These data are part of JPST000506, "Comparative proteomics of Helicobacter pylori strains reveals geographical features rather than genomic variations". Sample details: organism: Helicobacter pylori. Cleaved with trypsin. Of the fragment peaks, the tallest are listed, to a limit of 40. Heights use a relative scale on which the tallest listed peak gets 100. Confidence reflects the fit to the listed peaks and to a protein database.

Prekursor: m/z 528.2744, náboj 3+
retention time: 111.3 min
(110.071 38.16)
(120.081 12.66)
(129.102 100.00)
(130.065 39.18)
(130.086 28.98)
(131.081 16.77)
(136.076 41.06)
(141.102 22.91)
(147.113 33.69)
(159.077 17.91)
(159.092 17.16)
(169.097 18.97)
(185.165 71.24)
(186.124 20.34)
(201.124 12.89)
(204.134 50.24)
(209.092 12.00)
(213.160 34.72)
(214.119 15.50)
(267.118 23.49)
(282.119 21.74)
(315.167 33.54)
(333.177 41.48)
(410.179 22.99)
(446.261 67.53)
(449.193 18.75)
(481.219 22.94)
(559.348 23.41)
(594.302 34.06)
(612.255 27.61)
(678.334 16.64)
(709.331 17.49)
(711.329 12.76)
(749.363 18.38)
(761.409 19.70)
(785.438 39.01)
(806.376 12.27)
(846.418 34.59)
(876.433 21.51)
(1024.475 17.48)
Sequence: ISGHQALDSDILE(+57.02)K, 0.75 or none of these, 0.25
Ion assignments: 110.071 -> immonium H, 129.102 -> y1-H2O, 130.086 -> y1-NH3, 147.113 -> y1, 201.124 -> b2, 282.119 -> internal SGH, 315.167 -> y2-H2O, 333.177 -> y2, 410.179 -> internal SGHQ, 446.261 -> y3, 559.348 -> y4, 594.302 -> b6, 761.409 -> y6, 876.433 -> y7, 1024.475 -> b10